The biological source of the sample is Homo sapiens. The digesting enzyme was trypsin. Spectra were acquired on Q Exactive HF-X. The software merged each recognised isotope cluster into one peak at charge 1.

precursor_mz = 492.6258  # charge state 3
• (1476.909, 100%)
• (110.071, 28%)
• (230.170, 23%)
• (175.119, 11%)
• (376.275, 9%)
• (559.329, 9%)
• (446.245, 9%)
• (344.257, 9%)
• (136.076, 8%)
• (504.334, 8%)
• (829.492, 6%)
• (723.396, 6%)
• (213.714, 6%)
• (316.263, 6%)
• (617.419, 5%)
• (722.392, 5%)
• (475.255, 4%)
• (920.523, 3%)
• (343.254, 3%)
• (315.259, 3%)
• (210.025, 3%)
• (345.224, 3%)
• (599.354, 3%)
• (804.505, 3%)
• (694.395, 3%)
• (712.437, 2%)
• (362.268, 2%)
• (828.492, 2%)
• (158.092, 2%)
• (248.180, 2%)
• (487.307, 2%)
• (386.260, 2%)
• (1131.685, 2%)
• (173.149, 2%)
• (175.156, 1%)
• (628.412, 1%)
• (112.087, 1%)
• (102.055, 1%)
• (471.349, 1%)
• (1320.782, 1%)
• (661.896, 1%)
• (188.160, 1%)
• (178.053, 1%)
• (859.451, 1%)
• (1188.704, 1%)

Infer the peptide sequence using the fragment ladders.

For the precursor at m/z 492.6258 in charge state 3+, the neutral mass is 1474.856 Da.

y ladder (C-terminus first), start = water + proton (19.018):
y1 376.275: +357.257 = K(+229.16)
y2 504.334: +128.059 = Q
y3 617.419: +113.085 = L/I
From the final y ion to the whole peptide (MH+): 858.44 = a stretch that the mass alone does not identify

b ladder, starting at 1.007 for a proton, read from the N-terminus:
b2 446.245: +445.238 = maybe D + T, or E + S, after taking off the terminal +229.16; order not shown
b3 559.329: +113.084 = L/I
b4 722.392: +163.063 = Y
b5 859.451: +137.059 = H
From the last b ion to the whole peptide (MH+ - H2O): 598.40 = a stretch that the mass alone does not identify

Combined: [445.238 Da]LYHLQK[+229.1629]. These steps give only the mass of each gap. Any L could be I.

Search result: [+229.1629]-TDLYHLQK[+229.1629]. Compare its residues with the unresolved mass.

445.238 = [+229.1629]-TD (calculated 445.238)
The peptide's calculated mass is 1474.855 Da.

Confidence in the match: secure
Peak identities:
110.07 imm H
230.17 intact tag
376.28 y1
559.33 b3
446.25 b2
136.08 imm Y
504.33 y2
617.42 y3
722.39 b4
694.40 a4
487.31 y2-NH3
859.45 b5